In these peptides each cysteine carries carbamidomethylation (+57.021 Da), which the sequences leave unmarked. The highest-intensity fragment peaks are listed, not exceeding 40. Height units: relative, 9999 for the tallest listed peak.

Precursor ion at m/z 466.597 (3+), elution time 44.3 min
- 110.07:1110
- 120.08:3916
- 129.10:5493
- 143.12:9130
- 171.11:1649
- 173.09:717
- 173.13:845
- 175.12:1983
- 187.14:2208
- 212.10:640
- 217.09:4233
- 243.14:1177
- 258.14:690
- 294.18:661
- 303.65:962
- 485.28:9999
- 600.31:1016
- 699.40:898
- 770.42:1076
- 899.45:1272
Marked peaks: y4 = 485.28, a2 = 143.12, y1 = 175.12, b2 = 171.11, y8 = 899.45, y4^2 = 243.14, y7 = 770.42, y5 = 600.31, b7 = 699.40, b3 = 258.14, int PN = 212.10
First choice: GLSLKEAVDPNVR (99%)
Formula: C60H104N18O20 | Intensity explained: 59% | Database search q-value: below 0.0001 | Protein match: Quaternary amine transport ATP-binding protein (IGS65_002935, A0AAX1K3U8) | Protein's organism: Streptococcus mutans | Observed mass: 1396.769 Da

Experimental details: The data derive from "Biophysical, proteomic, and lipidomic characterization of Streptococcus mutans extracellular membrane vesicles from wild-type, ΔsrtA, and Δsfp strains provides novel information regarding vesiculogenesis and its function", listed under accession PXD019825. The sample analysed here came from Streptococcus mutans serotype C. Sample details: material: cytoplasmic membrane; medium: Terleckyj defined medium; genotype: srtA deletion. Protease used: trypsin. Acquisition was done on Q Exactive HF.